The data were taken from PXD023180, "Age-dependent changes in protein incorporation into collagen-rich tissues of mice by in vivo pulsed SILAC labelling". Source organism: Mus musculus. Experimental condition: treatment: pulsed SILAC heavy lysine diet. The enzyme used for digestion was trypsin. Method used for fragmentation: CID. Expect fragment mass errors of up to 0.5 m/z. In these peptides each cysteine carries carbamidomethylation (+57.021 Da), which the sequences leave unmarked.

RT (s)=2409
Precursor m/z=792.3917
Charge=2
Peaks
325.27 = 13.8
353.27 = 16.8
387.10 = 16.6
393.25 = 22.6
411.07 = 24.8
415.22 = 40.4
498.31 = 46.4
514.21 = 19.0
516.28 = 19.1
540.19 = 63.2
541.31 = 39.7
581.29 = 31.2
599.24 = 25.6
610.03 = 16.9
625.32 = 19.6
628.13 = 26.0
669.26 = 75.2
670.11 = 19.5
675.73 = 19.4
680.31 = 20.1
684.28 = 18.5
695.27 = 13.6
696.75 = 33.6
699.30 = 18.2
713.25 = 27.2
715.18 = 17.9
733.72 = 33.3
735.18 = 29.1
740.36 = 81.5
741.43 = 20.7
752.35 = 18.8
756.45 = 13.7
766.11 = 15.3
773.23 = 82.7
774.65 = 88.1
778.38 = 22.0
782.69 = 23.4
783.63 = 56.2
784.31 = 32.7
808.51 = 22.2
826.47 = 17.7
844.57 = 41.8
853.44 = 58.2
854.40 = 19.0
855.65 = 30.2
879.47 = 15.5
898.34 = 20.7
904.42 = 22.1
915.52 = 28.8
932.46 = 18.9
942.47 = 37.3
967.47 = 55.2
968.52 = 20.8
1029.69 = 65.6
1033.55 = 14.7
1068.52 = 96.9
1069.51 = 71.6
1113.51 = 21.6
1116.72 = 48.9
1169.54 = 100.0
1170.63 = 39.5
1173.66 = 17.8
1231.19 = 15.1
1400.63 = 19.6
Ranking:
- VSDLTTNLAEEEEK[Label:13C(6)]: 99%
Modifications: a heavy SILAC label on K14 | Molecular formula: C59[13C]6H108N16O29 | Backbone bonds with an ion: 9 of 13 | Protein's organism: Mus musculus | Measured neutral mass: 1582.769 Da | Order not fixed by the main ion series: V1-S2, D3-L4, E12-K14
Peak identities: 1169.54 y10, 1068.52 y9, 740.36 y6, 669.26 y5, 1069.51 y9 M+1, 540.19 y4, 853.44 y7, 783.63 precursor-18^2, 967.47 y8, 498.31 b5-18, 844.57 b8, 415.22 b4, 1170.63 y10 M+1, 915.52 b9, 713.25 b7-18, 599.24 b6-18, 393.25 y3-18, 968.52 y8 M+1, 741.43 y6 M+1, 670.11 y5 M+1, 516.28 b5, 854.40 y7 M+1, 699.30 y12^2, 1173.66 b11, 826.47 b8-18